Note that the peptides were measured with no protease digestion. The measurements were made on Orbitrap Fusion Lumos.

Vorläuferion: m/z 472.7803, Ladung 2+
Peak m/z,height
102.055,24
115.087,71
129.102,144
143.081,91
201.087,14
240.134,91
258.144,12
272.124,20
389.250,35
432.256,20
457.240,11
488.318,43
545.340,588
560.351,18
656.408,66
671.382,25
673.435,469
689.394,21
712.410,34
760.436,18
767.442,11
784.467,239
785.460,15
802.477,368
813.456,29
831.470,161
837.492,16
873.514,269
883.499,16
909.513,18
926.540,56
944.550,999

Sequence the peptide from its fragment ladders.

Precursor at m/z 472.7803 and 2+, hence neutral mass 943.546 Da.

Starting from water plus a proton (19.018), the y series reads from the C-terminus:
y 389.250: +370.232 = a gap, not read here
y 488.318: +99.068 = V
y 545.340: +57.022 = G
y 673.435: +128.095 = K
y 802.477: +129.042 = E
y 873.514: +71.037 = A
Remaining mass between the last y ion and MH+: 71.04 = A

b series, N-terminal end first, starting from the mass of a proton (1.007):
b2 143.081: +142.074 = perhaps A + A
b3 272.124: +129.043 = E
b5 457.240: +185.116 = a gap that could be G + K
b7 712.410: +255.170 = a gap that could be R + V
b8 813.456: +101.046 = T
Gap from the last b ion to MH+ - H2O: 113.09 = L/I

Across the two ladders, b 712.410 to the complement of y 389.250: 156.10 = R

It matches AAEKGVRTL, which is 943.545 Da by calculation. Telling L from I takes more than these masses.

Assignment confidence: 99%
Fragment assignments: imm. E 102.055, a2 115.087, b2 143.081, internal AE 201.087, internal EK-H2O 240.134, internal EK 258.144, b3 272.124, y3 389.250, b5 457.240, y4 488.318, y5 545.340, y6-NH3 656.408, y6 673.435, b7 712.410, y7-H2O 784.467, a8 785.460, y7 802.477, b8 813.456, y8 873.514, precursor 944.550